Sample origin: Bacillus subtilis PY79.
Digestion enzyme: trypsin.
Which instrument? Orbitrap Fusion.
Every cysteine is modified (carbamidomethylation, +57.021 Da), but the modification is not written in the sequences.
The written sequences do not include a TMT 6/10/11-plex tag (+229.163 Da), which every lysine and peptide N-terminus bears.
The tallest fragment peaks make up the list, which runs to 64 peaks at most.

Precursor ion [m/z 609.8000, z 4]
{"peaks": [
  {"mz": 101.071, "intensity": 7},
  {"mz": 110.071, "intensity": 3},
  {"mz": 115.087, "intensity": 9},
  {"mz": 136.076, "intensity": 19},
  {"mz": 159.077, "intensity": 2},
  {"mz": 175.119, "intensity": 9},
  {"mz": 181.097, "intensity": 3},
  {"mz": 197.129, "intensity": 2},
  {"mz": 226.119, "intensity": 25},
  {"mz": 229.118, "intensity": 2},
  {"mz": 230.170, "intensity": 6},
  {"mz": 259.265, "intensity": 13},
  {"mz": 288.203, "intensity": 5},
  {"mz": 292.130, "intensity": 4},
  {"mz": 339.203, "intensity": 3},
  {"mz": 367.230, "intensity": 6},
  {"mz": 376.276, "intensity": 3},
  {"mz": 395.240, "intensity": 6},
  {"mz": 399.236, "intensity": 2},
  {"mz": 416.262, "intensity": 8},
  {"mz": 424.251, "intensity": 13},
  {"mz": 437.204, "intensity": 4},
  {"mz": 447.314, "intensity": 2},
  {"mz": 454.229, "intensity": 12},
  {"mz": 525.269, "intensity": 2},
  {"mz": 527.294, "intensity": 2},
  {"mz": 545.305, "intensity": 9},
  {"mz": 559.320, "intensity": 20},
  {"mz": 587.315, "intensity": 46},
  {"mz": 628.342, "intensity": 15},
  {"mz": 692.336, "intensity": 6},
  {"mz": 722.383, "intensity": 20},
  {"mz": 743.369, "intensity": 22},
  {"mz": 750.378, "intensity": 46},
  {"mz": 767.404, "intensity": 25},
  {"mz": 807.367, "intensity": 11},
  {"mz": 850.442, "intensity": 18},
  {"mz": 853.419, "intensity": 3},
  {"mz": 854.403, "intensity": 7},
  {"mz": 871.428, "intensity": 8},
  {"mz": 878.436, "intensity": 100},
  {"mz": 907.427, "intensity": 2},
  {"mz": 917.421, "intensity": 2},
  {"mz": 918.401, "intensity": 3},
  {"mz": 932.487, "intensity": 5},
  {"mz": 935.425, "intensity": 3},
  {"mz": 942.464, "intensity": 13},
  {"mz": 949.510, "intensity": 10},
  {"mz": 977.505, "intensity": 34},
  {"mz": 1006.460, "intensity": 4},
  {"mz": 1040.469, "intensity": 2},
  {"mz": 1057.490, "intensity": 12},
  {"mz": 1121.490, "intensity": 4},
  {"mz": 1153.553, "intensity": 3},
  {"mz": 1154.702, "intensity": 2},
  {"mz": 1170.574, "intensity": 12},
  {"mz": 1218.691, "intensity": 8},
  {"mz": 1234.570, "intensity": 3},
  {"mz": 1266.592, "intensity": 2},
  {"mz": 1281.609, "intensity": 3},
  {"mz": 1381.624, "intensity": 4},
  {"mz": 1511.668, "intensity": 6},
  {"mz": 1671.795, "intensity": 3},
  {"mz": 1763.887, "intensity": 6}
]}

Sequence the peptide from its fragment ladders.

Precursor record: m/z 609.8000 | charge 4+ | neutral mass 2435.171 Da.

y series, read from the C-terminus, starting from water plus a proton (19.018):
y1 175.119: +156.101 = R
y2 288.203: +113.084 = L/I
y3 416.262: +128.059 = Q
y4 545.305: +129.043 = E
y5 692.336: +147.031 = M(+15.99)
y6 807.367: +115.031 = D
y7 935.425: +128.058 = Q
y8 1006.460: +71.035 = A
y9 1121.490: +115.030 = D
y10 1234.570: +113.080 = L/I
Delta mass, final y ion to intact peptide (MH+): 1201.61 = a gap (residues unknown)

b series, N-terminal end first, starting from the mass of a proton (1.007):
b1 367.230: +366.223 = H with the terminal +229.16
b2 424.251: +57.021 = G
b3 587.315: +163.064 = Y
b4 750.378: +163.063 = Y
b5 878.436: +128.058 = Q
b6 977.505: +99.069 = V

The complement of y 1234.570 lies 225.11 from b 977.505: a gap that could be P + Q

From these steps alone: HGYYQV[225.11]LDAQDM[+15.9949]EQLR. L is written for L/I.

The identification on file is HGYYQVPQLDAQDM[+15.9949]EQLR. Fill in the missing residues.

225.11 Da is PQ, whose residues add up to 225.111.
Peptide mass: 2435.174 Da (calculated).

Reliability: 0.99
Marked peaks:
101.07 Imm-Q
110.07 Imm-H
136.08 Imm-Y
175.12 y1
197.13 int VP
226.12 int PQ
229.12 int LD
230.17 tag ion
288.20 y2
292.13 int YQ
339.20 int PQL
367.23 b1
399.24 y3-NH3
416.26 y3
424.25 b2
454.23 int PQLD
525.27 int PQLDA
527.29 y4-H2O
545.31 y4
559.32 a3
587.32 b3
628.34 y5-CH4SO
692.34 y5
722.38 a4
743.37 y6-CH4SO
750.38 b4
807.37 y6
850.44 a5
871.43 y7-CH4SO
878.44 b5
917.42 y7-H2O
918.40 y7-NH3
935.43 y7
942.46 y8-CH4SO
949.51 a6
977.51 b6
1006.46 y8
1057.49 y9-CH4SO
1121.49 y9
1170.57 y10-CH4SO
1234.57 y10